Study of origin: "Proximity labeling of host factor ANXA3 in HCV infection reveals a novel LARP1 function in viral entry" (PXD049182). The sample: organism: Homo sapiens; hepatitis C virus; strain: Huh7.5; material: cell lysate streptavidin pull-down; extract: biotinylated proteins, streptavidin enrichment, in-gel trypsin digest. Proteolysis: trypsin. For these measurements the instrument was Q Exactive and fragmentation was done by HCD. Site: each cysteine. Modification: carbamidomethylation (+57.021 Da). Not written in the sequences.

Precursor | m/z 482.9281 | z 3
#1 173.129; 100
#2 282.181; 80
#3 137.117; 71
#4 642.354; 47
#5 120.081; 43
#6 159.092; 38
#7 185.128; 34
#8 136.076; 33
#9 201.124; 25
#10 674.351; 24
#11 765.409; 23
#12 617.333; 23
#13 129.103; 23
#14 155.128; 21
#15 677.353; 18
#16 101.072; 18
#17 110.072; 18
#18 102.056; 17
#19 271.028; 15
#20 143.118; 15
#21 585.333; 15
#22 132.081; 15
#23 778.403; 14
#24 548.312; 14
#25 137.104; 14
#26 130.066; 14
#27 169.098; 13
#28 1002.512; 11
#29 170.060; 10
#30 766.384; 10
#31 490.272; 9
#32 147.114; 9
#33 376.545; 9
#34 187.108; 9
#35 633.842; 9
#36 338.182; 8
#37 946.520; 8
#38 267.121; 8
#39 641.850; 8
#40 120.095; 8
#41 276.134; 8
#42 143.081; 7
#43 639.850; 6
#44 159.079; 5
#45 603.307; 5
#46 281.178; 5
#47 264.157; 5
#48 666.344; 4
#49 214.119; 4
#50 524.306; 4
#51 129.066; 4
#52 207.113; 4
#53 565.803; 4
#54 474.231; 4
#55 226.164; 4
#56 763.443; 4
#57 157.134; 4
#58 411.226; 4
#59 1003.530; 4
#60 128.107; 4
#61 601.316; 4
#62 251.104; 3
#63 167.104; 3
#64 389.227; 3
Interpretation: VNGR(+10)PLEM(ox)IEPR(+10)
Match confidence: very high
Molecular formula: C48[13C]12H103N11[15N]8O19S
Monoisotopic mass: 1445.7564 Da
Precursor error: +4.2 ppm
Bonds covered: 6 of 11
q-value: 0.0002
Protein match: Small ribosomal subunit protein uS9 (RPS16, P62249)
Order not fixed by the main ion series: G3-M8
What each peak is:
m/z 102.06: E immonium
m/z 185.13: y1
m/z 214.12: b2
m/z 282.18: y2
m/z 411.23: y3
m/z 524.31: y4
m/z 585.33: y10-64^2
m/z 617.33: y10^2
m/z 642.35: y11-64^2
m/z 674.35: y11^2
m/z 946.52: y8-64